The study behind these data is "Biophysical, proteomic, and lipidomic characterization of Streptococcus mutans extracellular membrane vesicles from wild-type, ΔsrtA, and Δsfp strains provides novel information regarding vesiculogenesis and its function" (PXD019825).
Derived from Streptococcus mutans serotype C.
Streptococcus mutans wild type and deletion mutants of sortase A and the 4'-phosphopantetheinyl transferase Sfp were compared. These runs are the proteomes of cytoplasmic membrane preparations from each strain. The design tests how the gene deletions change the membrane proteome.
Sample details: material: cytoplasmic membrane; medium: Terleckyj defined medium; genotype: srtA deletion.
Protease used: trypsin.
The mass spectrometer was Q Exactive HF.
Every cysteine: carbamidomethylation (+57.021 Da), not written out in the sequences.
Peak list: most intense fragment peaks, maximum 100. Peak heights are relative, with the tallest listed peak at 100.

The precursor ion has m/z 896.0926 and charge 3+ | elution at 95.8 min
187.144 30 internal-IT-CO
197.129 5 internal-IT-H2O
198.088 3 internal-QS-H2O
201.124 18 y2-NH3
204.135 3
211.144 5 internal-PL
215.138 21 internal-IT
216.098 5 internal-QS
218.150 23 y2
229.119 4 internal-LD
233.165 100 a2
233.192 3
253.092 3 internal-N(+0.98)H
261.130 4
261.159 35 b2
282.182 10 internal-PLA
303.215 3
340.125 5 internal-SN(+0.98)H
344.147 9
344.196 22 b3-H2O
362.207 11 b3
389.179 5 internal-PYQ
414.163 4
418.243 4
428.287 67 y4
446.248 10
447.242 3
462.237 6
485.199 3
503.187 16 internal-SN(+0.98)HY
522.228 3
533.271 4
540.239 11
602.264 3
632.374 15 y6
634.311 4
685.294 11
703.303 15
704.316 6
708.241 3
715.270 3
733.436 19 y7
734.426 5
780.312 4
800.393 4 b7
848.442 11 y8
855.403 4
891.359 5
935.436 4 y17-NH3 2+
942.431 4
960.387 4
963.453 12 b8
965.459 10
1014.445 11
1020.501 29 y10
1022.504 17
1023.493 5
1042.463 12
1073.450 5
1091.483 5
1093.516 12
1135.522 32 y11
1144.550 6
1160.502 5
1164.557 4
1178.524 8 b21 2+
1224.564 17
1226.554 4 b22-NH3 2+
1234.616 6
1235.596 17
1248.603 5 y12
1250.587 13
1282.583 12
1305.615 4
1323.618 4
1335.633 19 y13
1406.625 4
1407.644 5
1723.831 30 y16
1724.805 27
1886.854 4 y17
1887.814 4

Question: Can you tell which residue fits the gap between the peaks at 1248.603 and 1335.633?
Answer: It works out to 87.030, which fits serine (S) (residue mass 87.032).

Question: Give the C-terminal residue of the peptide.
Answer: The residue is lysine (K).

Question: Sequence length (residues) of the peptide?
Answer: It has 24 residues.

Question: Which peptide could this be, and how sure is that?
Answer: FITVSN(+0.98)HYPYQSLDGDDTGFPLAK
Estimated confidence: 90%
Alternative assignments: none close

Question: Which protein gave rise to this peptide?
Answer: LTA synthase family protein (IGS65_004215, A0AAX1K4M8), residues 422 to 445.